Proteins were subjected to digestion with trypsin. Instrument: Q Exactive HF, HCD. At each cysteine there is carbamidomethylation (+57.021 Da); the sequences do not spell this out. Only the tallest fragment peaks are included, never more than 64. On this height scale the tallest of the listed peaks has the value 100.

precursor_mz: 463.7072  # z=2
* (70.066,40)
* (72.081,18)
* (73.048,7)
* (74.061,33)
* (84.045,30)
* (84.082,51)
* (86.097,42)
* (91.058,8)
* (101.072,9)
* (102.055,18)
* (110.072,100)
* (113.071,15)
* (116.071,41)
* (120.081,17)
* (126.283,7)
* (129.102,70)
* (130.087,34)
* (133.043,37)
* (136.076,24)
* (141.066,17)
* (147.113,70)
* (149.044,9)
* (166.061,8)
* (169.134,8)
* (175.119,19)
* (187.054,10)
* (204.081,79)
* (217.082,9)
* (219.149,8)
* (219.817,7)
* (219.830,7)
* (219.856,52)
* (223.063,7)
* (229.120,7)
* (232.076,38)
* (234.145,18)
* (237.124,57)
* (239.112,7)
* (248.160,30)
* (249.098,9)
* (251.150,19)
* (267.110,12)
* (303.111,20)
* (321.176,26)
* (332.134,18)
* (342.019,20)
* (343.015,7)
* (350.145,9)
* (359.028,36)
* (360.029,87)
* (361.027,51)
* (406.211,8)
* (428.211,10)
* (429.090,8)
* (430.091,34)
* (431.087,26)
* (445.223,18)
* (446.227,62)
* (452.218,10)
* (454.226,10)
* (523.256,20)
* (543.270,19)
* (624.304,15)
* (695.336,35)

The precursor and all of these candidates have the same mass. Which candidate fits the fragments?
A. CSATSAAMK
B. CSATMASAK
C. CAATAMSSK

C (CAATAMSSK).

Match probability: 99%
Peaks accounted for:
a2	204.081
y1	147.113
y1-H2O	129.102
imm. K-NH3	84.082
b2	232.076
a1	133.043
y7	695.336
y1-NH3	130.087
imm. T	74.061
y3	321.176
b3	303.111
y5	523.256
y2	234.145
y6	624.304
y4	452.218